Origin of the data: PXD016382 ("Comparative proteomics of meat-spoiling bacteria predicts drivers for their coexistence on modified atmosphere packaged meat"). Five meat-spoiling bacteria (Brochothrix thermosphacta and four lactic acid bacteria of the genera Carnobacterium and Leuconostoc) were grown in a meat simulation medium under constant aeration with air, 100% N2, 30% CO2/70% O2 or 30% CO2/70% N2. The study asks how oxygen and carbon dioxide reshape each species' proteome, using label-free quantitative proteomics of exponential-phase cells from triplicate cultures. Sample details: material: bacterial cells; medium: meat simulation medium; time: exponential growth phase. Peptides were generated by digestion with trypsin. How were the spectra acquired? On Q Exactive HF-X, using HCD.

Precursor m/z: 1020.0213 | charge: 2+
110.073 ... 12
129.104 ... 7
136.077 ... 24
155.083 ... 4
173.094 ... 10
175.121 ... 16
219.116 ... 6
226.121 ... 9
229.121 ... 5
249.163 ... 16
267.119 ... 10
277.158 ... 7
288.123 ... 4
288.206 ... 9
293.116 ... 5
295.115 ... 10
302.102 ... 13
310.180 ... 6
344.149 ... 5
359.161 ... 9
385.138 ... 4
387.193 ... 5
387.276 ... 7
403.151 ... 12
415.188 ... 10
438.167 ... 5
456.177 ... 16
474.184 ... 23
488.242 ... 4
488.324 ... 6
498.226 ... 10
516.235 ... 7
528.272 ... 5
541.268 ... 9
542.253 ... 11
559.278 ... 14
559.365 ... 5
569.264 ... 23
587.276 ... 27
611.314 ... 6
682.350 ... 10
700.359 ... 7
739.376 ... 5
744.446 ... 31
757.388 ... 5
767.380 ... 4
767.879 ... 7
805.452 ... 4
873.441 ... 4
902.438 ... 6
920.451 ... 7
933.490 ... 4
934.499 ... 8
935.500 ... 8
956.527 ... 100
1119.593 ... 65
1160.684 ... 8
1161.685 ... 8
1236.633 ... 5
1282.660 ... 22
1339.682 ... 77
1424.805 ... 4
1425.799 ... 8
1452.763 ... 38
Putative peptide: ATADDILGYYPDGQATVLR
Match confidence: confident
Intensity explained: 74% | From protein: Histidinol-phosphate aminotransferase (hisC, A0AB35FY59) | Residues: 51-69 | Residues whose order the peaks leave open: A1-T2, A3-D4, P11-D12, G13-Q14
Peak identities: 175.121 [y1] | 288.206 [y2] | 387.276 [y3] | 488.324 [y4] | 559.365 [y5] | 744.446 [y7] | 956.527 [y9] | 1119.593 [y10] | 1282.660 [y11] | 1339.682 [y12] | 1452.763 [y13] | 173.094 [b2] | 359.161 [b4] | 474.184 [b5] | 587.276 [b6] | 700.359 [b7] | 757.388 [b8] | 920.451 [b9] | 155.083 [b2-H2O] | 226.121 [b3-H2O] | 456.177 [b5-H2O] | 569.264 [b6-H2O] | 682.350 [b7-H2O] | 739.376 [b8-H2O] | 902.438 [b9-H2O] | 559.278 [a6] | 229.121 [internal DI] | 288.123 [internal TAD] | 302.102 [internal ADD] | 344.149 [internal DDI] | 403.151 [internal TADD] | 415.188 [internal ADDI] | 136.077 [Imm-Y]